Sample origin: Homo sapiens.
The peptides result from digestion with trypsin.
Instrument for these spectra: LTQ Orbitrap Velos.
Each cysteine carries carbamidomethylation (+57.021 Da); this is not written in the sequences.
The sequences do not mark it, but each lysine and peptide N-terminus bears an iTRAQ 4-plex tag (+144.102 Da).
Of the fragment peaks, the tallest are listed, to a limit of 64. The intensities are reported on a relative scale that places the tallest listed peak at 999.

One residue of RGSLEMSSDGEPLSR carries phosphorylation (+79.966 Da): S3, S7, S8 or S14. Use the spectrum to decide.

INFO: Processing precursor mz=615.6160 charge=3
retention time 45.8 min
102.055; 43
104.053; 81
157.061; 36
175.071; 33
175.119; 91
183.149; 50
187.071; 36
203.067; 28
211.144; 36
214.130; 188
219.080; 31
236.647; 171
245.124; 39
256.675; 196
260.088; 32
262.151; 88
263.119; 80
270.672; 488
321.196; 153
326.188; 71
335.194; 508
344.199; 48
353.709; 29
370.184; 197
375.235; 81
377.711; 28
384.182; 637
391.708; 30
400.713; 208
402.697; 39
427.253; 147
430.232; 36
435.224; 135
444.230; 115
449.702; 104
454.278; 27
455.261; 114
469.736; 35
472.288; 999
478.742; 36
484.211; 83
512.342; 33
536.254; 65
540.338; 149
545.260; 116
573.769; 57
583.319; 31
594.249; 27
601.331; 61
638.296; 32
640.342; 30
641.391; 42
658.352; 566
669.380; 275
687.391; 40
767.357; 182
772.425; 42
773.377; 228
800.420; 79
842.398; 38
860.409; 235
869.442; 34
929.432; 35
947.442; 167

Looking at b5++ at 384.182, b5 at 767.357 and y9 at 947.442, the match is with S3, not with S7. The site that agrees with b5++ at 384.182, b5 at 767.357 and y8 at 860.409 is S3 and not S8. A fit to b5++ at 384.182, y4 at 472.288 and y6 at 658.352 is obtained with S3 and not with S14. site: S3 | peptide: RGS(ph)LEMSSDGEPLSR.

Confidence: 99%
Interpreted peaks: 175.12 (y1) | 262.15 (y2) | 375.24 (y3) | 472.29 (y4) | 236.65 (y4++) | 601.33 (y5) | 658.35 (y6) | 773.38 (y7) | 860.41 (y8) | 947.44 (y9) | 263.12 (b3++) | 767.36 (b5) | 384.18 (b5++) | 449.70 (b6++) | 594.25 (b9++) | 245.12 (y2-NH3) | 454.28 (y4-H2O) | 455.26 (y4-NH3) | 583.32 (y5-H2O) | 640.34 (y6-H2O) | 842.40 (y8-H2O) | 929.43 (y9-H2O) | 427.25 (b3-H3PO4) | 214.13 (b3-H3PO4++) | 540.34 (b4-H3PO4) | 270.67 (b4-H3PO4++) | 669.38 (b5-H3PO4) | 335.19 (b5-H3PO4++) | 800.42 (b6-H3PO4) | 400.71 (b6-H3PO4++) | 444.23 (b7-H3PO4++) | 484.21 (b7-H2O++) | 545.26 (b9-H3PO4++) | 573.77 (b10-H3PO4++) | 157.06 (SS-H2O internal) | 175.07 (SS internal) | 183.15 (PL-CO internal) | 187.07 (GE internal) | 203.07 (SD internal) | 211.14 (PL internal) | 219.08 (MS internal) | 260.09 (SDG internal) | 102.06 (imm. E) | 104.05 (imm. M)